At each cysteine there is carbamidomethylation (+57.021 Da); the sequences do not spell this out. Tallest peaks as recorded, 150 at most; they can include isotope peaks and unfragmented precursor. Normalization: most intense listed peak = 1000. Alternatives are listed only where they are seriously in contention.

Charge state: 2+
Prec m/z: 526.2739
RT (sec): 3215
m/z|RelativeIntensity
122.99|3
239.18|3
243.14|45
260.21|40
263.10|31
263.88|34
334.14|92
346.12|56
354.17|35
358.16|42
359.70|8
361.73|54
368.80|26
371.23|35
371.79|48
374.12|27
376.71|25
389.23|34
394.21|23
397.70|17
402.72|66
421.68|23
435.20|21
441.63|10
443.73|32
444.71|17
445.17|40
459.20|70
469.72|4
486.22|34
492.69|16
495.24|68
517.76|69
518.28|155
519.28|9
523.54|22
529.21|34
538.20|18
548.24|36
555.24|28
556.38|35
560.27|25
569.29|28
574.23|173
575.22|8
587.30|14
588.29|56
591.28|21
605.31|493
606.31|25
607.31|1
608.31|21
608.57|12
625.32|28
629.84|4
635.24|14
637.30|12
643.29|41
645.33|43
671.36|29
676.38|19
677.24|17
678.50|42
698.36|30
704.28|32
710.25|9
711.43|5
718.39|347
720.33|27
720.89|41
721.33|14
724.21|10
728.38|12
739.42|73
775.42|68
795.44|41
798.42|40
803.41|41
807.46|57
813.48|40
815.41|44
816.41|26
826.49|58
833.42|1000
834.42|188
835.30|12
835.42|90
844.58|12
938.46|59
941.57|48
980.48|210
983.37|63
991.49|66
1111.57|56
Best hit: AFDLSEELK
How sure: 0.90
Modifications: none; Mass error: +9.4 ppm; Intensity explained: 53%; Precursor neutral mass: 1050.533 Da; Order taken from the database: E6-K9
Identified fragments:
y7+	833.42
y5+	605.31
y6+	718.39
y8+	980.48
y7+ iso1	834.42
y4+	518.28
b3+	334.14
y7+ iso2	835.42
int LSEE	459.20
int SEE	346.12
y7-H2O+	815.41
y3-H2O+	371.23
int FD	263.10
y7-H2O+ iso1	816.41
y5+ iso1	606.31
y5-H2O+	587.30
y4+ iso1	519.28
y6++	359.70

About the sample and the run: Protease used: trypsin. What were the spectra measured on? timsTOF Pro.